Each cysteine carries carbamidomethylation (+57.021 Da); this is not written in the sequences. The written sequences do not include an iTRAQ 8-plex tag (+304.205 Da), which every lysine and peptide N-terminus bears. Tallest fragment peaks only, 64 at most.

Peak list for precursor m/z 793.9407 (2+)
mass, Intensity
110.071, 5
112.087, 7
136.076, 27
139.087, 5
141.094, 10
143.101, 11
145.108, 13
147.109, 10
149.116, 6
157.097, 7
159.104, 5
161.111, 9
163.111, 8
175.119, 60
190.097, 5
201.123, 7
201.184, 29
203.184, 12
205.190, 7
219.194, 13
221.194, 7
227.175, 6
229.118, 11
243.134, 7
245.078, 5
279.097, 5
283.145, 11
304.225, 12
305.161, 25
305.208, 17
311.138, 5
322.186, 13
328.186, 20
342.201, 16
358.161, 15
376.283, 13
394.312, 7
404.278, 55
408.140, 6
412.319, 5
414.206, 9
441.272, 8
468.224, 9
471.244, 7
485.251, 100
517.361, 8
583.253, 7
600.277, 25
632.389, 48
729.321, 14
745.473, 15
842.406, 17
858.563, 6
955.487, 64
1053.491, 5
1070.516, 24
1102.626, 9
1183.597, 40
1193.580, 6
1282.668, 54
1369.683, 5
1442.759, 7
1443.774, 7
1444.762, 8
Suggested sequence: VLDILEDYFR, probability 99%
Precursor error: +0.6 ppm; Intensity explained: 68%; Cleavages seen: 9 of 9; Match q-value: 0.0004; From protein: Helicase C-terminal domain-containing protein (PTTT1_LOCUS24061, A0A8J9S5L4); Position in protein: 170-179; Taxon: Phaeodactylum tricornutum; Neutral mass: 1585.867 Da; Order taken from the database: none
Annotated peaks:
m/z 175.119: y1
m/z 322.186: y2
m/z 485.251: y3
m/z 600.277: y4
m/z 729.321: y5
m/z 842.406: y6
m/z 955.487: y7
m/z 1070.516: y8
m/z 1183.597: y9
m/z 404.278: b1
m/z 517.361: b2
m/z 632.389: b3
m/z 745.473: b4
m/z 858.563: b5
m/z 1102.626: b7
m/z 305.161: y2-NH3
m/z 468.224: y3-NH3
m/z 583.253: y4-NH3
m/z 1053.491: y8-NH3
m/z 376.283: a1
m/z 201.123: LD-CO internal
m/z 227.175: IL internal
m/z 229.118: LD internal
m/z 243.134: LE internal
m/z 245.078: ED internal
m/z 279.097: DY internal
m/z 283.145: YF-CO internal
m/z 311.138: YF internal
m/z 342.201: LDI internal
m/z 358.161: LED internal
m/z 408.140: EDY internal
m/z 471.244: DILE internal
m/z 112.087: immonium R-NH3
m/z 136.076: immonium Y

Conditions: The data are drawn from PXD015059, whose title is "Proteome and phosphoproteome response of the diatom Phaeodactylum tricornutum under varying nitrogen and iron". Source organism: Phaeodactylum tricornutum. Recorded for this sample: material: cells. Protease: trypsin. The mass spectrometer was LTQ Orbitrap Velos.